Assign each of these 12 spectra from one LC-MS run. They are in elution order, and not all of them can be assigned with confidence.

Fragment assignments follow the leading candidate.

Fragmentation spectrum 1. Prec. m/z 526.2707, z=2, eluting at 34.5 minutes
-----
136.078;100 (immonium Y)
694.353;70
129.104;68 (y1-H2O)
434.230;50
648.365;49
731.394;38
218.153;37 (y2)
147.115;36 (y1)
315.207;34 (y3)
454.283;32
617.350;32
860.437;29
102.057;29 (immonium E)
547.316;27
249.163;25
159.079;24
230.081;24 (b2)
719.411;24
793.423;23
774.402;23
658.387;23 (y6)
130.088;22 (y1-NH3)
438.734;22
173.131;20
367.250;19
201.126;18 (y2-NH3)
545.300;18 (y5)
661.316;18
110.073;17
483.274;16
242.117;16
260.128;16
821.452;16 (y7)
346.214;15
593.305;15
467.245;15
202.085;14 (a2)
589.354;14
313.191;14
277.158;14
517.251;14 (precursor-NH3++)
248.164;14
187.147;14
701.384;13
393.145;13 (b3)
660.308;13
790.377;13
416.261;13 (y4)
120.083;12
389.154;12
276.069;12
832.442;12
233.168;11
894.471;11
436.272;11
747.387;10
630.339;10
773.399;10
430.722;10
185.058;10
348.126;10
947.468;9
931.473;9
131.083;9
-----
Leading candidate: NDYLETPAK isolated at M+1
Conf.: very strong
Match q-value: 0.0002

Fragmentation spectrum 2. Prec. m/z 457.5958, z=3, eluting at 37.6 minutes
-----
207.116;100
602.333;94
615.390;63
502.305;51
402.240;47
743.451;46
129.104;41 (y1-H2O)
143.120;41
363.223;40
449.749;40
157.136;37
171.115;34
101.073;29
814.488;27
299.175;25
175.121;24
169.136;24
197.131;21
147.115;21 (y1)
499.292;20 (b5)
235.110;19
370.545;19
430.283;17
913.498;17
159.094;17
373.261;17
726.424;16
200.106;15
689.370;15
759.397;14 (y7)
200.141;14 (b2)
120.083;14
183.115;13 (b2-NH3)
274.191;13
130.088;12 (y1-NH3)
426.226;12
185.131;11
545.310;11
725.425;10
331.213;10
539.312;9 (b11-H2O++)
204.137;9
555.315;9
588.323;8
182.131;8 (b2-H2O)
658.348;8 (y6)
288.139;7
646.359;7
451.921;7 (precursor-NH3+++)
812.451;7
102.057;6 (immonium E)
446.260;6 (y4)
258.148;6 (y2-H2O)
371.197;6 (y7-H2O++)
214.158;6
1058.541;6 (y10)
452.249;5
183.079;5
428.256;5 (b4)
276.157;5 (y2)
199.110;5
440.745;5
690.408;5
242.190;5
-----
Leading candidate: KAIDAITET[-18.0106]AVEK
Conf.: very weak
Lower-ranked matches: KAIDAIT[-18.0106]ETAVEK, very weak; KAIDAITE[-18.0106]TAVEK, very weak
The doubt is over which residue is modified.

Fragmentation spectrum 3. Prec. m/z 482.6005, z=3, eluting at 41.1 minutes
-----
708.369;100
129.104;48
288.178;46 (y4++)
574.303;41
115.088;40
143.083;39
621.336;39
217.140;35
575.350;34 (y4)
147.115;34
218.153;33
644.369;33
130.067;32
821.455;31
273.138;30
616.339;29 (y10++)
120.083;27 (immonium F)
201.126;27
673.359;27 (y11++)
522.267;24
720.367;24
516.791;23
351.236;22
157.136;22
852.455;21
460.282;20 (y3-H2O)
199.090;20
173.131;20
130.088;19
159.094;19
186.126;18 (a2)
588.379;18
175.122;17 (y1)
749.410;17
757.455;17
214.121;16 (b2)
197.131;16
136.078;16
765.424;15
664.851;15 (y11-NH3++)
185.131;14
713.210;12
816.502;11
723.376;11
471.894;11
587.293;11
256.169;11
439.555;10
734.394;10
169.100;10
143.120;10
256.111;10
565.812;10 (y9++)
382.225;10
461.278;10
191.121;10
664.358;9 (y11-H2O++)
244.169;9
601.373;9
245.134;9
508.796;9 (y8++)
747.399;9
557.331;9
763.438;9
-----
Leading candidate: VNTNQVVDPFRR isolated at M+1
Conf.: strong
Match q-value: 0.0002

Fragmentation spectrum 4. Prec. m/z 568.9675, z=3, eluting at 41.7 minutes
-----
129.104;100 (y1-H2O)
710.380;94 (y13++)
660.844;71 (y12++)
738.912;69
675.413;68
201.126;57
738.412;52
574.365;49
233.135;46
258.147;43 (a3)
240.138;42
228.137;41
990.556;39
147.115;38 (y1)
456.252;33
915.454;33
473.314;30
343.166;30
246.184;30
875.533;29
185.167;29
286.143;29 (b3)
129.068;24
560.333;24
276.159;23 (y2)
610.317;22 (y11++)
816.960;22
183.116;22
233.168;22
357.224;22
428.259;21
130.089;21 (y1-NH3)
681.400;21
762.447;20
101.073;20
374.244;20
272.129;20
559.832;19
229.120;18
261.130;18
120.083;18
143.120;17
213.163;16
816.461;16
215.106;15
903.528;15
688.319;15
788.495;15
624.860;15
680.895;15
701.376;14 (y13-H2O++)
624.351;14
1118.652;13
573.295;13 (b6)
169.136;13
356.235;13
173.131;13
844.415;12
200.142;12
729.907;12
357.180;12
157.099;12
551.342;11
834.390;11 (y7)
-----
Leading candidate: N[+0.9840]GIVTSAVKDAEKDEK
Conf.: strong
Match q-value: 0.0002

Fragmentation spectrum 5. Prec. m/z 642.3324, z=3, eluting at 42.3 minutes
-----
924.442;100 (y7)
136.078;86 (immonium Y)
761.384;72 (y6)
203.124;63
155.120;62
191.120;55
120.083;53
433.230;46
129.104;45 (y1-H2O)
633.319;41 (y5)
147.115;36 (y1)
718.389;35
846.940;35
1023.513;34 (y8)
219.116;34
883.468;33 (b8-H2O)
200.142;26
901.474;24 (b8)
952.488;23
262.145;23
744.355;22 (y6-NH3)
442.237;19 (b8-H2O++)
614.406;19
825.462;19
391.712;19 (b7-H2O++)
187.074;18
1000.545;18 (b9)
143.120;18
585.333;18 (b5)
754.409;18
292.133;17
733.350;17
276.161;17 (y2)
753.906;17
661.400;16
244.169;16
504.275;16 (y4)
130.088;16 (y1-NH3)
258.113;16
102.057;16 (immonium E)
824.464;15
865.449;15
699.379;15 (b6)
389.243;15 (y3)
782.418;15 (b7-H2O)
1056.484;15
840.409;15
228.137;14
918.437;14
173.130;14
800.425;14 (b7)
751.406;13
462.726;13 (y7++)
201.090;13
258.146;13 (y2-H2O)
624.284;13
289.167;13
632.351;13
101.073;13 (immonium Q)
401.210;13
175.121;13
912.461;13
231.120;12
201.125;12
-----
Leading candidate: KVDLENTTVYQEDIEK isolated at M+1
Conf.: very strong
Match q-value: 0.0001

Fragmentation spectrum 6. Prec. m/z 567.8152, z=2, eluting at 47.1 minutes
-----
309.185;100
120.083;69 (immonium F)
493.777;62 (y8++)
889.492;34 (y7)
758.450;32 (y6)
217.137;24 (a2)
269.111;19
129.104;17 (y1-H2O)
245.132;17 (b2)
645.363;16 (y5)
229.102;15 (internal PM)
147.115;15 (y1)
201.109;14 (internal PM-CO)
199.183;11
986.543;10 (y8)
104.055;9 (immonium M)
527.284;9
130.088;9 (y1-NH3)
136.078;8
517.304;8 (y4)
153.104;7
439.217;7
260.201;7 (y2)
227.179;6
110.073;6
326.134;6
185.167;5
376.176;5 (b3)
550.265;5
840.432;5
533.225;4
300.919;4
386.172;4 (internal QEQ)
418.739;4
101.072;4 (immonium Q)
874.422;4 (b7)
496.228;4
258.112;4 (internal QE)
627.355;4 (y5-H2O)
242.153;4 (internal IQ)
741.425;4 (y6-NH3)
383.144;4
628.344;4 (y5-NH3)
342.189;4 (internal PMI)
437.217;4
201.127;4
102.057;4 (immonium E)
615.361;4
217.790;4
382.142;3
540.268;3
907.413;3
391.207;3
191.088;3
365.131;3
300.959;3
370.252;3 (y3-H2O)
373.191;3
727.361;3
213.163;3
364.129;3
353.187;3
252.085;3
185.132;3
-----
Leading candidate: FPMIQEQIK isolated at M+1
Conf.: very strong
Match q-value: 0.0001

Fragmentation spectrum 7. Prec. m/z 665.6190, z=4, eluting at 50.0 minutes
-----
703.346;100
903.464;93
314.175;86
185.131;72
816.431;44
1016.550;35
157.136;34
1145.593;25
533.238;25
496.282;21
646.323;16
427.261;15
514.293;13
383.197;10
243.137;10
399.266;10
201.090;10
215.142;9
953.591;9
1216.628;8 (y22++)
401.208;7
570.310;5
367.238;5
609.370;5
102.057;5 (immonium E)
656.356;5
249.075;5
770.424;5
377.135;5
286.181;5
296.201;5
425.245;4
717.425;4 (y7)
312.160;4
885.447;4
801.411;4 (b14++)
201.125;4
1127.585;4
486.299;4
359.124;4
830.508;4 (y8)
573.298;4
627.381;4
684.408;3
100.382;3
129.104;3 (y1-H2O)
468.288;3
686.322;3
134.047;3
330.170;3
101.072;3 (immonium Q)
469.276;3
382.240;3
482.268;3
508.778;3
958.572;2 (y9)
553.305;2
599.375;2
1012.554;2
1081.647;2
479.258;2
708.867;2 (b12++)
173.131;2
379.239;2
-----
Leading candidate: LLKDGYVEHTPYQGVQLTDAGLLK isolated at M+1
Conf.: moderate

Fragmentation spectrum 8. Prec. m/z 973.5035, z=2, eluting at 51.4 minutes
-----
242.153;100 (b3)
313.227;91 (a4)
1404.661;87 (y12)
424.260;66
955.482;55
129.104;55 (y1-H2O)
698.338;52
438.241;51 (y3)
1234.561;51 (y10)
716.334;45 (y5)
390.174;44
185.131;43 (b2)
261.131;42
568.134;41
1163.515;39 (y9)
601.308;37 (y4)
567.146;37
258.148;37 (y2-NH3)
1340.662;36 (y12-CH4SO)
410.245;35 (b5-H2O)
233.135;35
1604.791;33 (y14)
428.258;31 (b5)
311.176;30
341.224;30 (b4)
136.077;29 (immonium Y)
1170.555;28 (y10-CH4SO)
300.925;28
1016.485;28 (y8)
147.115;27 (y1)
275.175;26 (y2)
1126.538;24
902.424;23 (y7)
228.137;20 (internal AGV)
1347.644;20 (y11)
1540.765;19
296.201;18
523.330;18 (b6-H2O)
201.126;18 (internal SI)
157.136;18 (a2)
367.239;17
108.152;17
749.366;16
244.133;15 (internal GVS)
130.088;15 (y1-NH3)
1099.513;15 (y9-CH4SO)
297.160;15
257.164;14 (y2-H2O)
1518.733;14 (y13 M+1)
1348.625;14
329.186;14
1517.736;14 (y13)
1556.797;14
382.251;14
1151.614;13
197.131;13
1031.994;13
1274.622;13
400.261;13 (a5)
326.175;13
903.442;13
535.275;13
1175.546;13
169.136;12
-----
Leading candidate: LAGVSIGLAM[+15.9949]NSVDYYQK isolated at M+1
Conf.: very strong
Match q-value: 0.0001

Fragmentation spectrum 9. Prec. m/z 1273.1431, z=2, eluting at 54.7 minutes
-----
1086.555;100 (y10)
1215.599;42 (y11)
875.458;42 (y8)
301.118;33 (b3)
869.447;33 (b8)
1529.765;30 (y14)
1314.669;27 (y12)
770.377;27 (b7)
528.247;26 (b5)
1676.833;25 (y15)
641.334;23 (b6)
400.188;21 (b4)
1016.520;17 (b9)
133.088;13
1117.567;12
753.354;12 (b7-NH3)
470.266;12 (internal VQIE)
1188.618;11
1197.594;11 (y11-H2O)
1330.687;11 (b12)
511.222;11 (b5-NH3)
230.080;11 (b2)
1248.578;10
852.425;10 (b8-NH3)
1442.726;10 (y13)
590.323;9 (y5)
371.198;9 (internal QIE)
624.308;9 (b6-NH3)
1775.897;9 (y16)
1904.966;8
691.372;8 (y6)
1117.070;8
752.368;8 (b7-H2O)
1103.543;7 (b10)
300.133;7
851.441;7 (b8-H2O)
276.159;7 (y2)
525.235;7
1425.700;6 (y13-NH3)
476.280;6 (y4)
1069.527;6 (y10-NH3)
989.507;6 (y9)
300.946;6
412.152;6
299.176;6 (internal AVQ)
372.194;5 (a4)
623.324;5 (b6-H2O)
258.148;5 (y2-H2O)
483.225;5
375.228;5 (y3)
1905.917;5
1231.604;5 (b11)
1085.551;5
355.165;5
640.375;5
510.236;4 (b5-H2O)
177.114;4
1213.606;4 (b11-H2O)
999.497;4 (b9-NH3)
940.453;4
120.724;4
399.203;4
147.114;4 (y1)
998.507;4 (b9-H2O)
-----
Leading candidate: N[+0.9840]NAVQIEVFSQVEPNPSTNTVEK
Conf.: moderate
Lower-ranked matches: NN[+0.9840]AVQIEVFSQVEPNPSTNTVEK, very weak
The doubt is over which residue is modified.

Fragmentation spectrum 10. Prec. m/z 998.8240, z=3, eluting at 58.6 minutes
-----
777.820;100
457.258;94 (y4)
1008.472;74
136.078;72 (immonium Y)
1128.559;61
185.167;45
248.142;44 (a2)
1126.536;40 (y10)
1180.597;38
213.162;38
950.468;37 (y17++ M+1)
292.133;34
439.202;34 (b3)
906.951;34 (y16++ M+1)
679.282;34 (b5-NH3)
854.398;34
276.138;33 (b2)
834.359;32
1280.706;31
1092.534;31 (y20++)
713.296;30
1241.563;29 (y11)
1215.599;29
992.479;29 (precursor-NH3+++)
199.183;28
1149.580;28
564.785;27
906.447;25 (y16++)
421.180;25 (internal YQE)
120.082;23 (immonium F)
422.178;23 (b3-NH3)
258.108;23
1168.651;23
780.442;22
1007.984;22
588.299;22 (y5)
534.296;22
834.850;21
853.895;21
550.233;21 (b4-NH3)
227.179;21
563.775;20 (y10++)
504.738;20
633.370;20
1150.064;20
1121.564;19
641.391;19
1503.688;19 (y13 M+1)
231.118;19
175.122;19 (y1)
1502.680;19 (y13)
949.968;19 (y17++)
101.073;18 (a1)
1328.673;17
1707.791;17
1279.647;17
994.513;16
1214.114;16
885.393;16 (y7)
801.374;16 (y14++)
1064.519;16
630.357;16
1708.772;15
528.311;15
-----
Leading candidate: QFYQELGLDSPIVNFN[+0.9840]GALC[+57.0215]HMPANR isolated at M+2
Conf.: strong

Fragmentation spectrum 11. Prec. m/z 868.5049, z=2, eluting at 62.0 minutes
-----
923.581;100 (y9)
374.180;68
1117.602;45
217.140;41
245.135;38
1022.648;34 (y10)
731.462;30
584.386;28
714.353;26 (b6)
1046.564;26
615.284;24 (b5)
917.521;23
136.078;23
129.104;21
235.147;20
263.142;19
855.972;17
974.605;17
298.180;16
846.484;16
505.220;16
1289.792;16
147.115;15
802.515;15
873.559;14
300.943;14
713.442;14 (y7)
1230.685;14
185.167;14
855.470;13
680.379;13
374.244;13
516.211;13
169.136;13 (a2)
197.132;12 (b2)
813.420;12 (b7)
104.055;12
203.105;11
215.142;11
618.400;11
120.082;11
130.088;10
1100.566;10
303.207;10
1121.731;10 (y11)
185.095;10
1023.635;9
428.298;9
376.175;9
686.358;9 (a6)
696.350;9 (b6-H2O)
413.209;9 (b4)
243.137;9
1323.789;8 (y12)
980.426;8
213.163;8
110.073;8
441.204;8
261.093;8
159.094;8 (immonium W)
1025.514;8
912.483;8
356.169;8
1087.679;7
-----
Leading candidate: VPSEW[+15.9949]VVPLPAGLSLR
Conf.: weak

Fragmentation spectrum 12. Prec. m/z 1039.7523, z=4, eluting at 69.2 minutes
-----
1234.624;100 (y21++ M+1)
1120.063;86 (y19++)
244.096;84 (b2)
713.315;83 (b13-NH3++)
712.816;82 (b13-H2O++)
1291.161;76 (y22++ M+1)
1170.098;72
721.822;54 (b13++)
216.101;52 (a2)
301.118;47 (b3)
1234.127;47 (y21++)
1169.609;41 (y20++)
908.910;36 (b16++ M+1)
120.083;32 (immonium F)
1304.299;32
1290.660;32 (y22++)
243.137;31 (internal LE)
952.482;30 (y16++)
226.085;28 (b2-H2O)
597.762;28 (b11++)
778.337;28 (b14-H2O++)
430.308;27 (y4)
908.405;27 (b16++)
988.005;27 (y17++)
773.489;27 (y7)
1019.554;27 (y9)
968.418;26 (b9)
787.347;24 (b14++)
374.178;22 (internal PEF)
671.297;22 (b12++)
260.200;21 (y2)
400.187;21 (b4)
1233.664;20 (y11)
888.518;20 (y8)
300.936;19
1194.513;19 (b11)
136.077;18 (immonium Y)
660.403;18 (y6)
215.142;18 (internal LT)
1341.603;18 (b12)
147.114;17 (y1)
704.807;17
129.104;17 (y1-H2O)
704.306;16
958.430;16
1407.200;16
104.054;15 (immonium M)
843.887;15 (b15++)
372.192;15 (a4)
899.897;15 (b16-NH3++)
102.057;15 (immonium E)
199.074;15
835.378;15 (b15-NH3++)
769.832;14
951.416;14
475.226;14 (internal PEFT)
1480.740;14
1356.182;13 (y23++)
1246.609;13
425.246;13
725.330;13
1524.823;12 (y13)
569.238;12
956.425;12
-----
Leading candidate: NEGVDTTHNPEFTMLEVYTAYTDYKDVMDLTEGLIK isolated at M+3
Conf.: very strong
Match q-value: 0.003

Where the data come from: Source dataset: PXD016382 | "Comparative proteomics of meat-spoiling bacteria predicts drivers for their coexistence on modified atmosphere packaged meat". Recorded for this sample: material: bacterial cells; medium: meat simulation medium; time: exponential growth phase. The protease here was trypsin. These are HCD spectra acquired on Q Exactive HF-X.